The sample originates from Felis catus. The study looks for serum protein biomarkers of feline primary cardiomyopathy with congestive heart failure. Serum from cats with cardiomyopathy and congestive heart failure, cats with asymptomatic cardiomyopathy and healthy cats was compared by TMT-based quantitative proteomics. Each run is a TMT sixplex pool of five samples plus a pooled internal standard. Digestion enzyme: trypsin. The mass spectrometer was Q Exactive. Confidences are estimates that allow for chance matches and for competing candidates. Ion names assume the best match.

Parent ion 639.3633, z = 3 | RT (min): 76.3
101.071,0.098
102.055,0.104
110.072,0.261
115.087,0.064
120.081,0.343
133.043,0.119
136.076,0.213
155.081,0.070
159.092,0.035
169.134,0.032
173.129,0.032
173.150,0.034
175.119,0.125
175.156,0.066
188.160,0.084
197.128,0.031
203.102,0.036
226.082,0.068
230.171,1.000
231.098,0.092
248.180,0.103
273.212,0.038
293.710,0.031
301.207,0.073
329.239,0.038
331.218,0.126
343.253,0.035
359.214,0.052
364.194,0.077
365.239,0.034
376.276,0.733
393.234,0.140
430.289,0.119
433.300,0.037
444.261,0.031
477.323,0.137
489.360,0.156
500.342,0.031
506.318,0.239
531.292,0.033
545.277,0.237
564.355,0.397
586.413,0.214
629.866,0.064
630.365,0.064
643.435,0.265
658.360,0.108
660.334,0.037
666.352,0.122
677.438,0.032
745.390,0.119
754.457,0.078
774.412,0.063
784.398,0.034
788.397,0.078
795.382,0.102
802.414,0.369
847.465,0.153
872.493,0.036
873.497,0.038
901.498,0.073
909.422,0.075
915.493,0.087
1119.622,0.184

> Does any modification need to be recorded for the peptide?
Yes, it has a TMT 6/10/11-plex tag on the N-terminus and a TMT 6/10/11-plex tag on K14.

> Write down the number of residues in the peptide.
14 residues long.

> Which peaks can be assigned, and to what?
230.171: tag ion; 376.276: y1; 802.414: b6; 643.435: y4; 545.277: b3; 586.413: y3; 489.360: y2; 331.218: a1; 745.390: b5; 658.360: b4; 102.055: immonium E; 101.071: immonium Q; 915.493: b7; 629.866: y10(2+); 630.365: a4; 359.214: b1; 784.398: b6-18; 293.710: y3(2+)

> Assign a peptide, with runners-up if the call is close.
[TMT6plex]-EADLSGITEQGPLK[TMT6plex] (secure, 99%)

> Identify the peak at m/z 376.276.
m/z 376.276 is y1: the last residue (K), charge 1+.